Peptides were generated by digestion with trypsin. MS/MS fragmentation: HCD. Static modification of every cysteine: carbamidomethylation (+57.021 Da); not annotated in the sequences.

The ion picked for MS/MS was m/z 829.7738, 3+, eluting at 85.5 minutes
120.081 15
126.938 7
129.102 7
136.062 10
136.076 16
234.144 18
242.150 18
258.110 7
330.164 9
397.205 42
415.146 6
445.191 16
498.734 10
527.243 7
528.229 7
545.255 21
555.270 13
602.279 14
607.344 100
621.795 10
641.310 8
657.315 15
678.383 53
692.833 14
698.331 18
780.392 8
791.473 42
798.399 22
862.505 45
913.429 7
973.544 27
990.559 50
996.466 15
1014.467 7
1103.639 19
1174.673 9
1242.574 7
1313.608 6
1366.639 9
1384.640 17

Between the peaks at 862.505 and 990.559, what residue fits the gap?
Gap: 128.054 | Match: glutamine (Q) | Residue mass: 128.059

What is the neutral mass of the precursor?
2486.300 Da, calculated as (m/z − 1.00728) × 3.

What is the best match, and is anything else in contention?
QSSELGPVDTLDAAIQALAPIYSK
Confidence in the match: 99%
Other contenders: none in contention

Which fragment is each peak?
607.344 y5
678.383 y6
990.559 y9
862.505 y8
791.473 y7
397.205 y3
973.544 y9-NH3
798.399 b8
545.255 b5
1103.639 y10
234.144 y2
242.150 IQ internal
1384.640 b14
136.076 immonium Y
445.191 DTLD internal
996.466 b10-H2O
602.279 b6
1366.639 b14-H2O
1174.673 y11
330.164 SEL internal
780.392 b8-H2O
641.310 PVDTLD internal
527.243 b5-H2O
1242.574 b12
258.110 DAA internal
129.102 y1-H2O
1014.467 b10
913.429 b9
528.229 b5-NH3
1313.608 b13
415.146 b4-NH3